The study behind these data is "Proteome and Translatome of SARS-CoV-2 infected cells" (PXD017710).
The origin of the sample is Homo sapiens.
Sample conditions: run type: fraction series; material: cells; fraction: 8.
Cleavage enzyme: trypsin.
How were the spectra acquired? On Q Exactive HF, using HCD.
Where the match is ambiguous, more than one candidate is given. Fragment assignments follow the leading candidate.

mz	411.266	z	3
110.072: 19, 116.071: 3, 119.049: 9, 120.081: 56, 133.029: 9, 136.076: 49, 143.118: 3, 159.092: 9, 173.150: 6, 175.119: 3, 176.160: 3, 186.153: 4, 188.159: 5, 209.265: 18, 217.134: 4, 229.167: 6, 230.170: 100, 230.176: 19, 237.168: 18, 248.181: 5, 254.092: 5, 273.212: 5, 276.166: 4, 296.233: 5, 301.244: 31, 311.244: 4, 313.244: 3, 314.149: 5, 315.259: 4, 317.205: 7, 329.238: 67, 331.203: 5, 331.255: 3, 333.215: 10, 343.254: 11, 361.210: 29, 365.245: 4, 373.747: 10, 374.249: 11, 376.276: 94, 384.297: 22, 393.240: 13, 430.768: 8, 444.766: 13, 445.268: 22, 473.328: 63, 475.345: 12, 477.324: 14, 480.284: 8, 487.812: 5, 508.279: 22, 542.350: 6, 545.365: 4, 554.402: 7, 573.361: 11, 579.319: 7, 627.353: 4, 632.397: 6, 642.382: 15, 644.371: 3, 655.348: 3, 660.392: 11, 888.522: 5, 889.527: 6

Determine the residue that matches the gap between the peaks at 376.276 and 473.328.
gap=97.052; residue=proline (P); residue mass=97.053

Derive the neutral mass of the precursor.
1230.776 Da, obtained as 3 × (m/z − 1.00728).

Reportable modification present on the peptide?
Yes. Mods: a TMT 6/10/11-plex tag on the N-terminus and a TMT 6/10/11-plex tag on K7.

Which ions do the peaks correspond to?
* 230.170 = whole tag
* 376.276 = y1
* 329.238 = b1
* 473.328 = y2
* 120.081 = imm(F)
* 301.244 = a1
* 237.168 = y2(2+)
* 642.382 = b4-H2O
* 660.392 = b4
* 573.361 = b3
* 632.397 = a4
* 545.365 = a3

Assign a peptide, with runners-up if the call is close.
(tmt)-VPFSVPK(tmt) (0.95)

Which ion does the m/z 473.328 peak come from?
mz=473.328; ion=y2; description=the last 2 residues (PK), charge 1+